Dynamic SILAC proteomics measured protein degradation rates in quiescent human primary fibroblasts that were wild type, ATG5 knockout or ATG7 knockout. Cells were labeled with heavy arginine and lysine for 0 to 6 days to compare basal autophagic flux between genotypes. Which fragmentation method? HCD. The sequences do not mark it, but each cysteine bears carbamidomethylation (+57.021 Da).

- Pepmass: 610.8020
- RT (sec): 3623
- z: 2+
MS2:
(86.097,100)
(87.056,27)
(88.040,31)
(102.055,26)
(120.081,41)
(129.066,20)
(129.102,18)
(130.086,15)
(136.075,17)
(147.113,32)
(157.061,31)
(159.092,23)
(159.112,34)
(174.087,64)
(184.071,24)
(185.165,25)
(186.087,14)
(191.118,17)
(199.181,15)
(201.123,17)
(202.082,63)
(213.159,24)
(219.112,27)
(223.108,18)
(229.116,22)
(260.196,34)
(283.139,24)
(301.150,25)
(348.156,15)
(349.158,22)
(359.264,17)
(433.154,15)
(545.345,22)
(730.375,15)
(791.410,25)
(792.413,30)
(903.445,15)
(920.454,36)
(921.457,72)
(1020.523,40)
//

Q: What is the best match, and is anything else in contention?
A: NSVEMDWVLK, probability 0.99

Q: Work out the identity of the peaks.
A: 86.097 (imm. L/I); 87.056 (a(1)); 88.040 (imm. D); 102.055 (imm. E); 129.102 (y(1)-H2O); 130.086 (y(1)-NH3); 147.113 (y(1)); 159.092 (imm. W); 174.087 (a(2)); 184.071 (b(2)-H2O); 185.165 (internal VL-CO); 201.123 (internal VE-CO); 202.082 (b(2)); 213.159 (internal VL); 229.116 (internal VE); 260.196 (y(2)); 283.139 (b(3)-H2O); 301.150 (b(3)); 359.264 (y(3)); 433.154 (internal MDW); 545.345 (y(4)); 791.410 (y(6)); 920.454 (y(7))

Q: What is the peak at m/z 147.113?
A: The ion y(1) gives the peak at m/z 147.113; it corresponds to the last residue (K), charge 1+.